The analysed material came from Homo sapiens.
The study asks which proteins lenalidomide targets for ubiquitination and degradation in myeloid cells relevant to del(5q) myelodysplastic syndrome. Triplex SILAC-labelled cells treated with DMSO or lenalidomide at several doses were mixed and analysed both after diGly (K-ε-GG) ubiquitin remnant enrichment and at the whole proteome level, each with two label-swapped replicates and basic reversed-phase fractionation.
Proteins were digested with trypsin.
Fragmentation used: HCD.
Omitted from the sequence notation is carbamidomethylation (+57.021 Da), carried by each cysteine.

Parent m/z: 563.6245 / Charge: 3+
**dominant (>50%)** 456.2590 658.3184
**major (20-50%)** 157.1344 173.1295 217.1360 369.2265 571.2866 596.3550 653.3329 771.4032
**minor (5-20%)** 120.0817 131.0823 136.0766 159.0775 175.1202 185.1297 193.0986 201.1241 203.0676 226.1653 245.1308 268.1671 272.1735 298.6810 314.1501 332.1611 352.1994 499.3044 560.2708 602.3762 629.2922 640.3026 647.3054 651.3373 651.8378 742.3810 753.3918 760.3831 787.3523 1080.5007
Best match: ASPFSVESLLSDSPPR 0.99
PTMs: none | Chemical formula: C74H117N19O26 | Calculated mass: 1687.8417 Da | Source protein: Homeobox protein unc-4 homolog (UNCX, A6NJT0) | Protein's organism: Homo sapiens | Order not fixed by the main ion series: A1-S2, P3-L9
What each peak is: 120.08 = F immonium; 131.08 = a(2); 159.08 = b(2); 173.13 = internal-SL-28; 175.12 = y(1); 201.12 = internal-SL; 203.07 = internal-SD; 217.14 = internal-PF-28; 245.13 = internal-PF; 272.17 = y(2); 314.15 = internal-SPF-18; 332.16 = internal-SPF; 352.20 = y(3)-17; 369.23 = y(3); 456.26 = y(4); 560.27 = internal-PFSVE; 571.29 = y(5); 640.30 = y(6)-18; 647.31 = internal-PFSVES; 658.32 = y(6); 753.39 = y(7)-18; 771.40 = y(7)